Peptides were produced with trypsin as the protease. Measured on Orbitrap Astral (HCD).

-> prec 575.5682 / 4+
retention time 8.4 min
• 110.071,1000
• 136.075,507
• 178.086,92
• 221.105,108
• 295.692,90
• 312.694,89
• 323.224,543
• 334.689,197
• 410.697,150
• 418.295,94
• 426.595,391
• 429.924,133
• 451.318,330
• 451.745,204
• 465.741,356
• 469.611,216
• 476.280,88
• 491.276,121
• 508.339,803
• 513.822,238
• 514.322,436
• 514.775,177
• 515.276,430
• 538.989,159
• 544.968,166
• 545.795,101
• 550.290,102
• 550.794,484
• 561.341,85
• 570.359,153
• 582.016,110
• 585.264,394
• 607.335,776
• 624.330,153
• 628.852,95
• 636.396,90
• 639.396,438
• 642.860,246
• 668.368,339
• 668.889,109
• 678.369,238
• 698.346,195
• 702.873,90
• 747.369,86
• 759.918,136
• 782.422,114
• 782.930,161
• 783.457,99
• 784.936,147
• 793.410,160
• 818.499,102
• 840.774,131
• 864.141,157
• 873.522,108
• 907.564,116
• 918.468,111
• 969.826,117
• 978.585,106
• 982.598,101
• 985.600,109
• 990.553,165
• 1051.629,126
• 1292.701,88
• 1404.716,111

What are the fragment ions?
451.318 -> y_1 +K[TMTpro] | 508.339 -> y_2 +G | 668.368 -> y_3 +C[Carbamidomethyl] | 334.689 -> y_3 2+ | 793.410 -> b_5 | 465.741 -> b_6 2+ +H | 515.276 -> b_7 2+ +V | 550.794 -> b_8 2+ +A | 607.335 -> b_9 2+ +L | 642.860 -> b_10 2+ +A | 678.369 -> b_11 2+ +A | 110.071 -> imm H | 136.075 -> imm Y

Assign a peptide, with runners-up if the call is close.
[TMTpro]-GVTAC[Carbamidomethyl]HVALAAYLC[Carbamidomethyl]GK[TMTpro]
Certainty: confident

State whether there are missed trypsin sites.
No, none.

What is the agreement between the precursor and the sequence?
Taking 575.5691 as the calculated m/z, the error equals -1.6 ppm.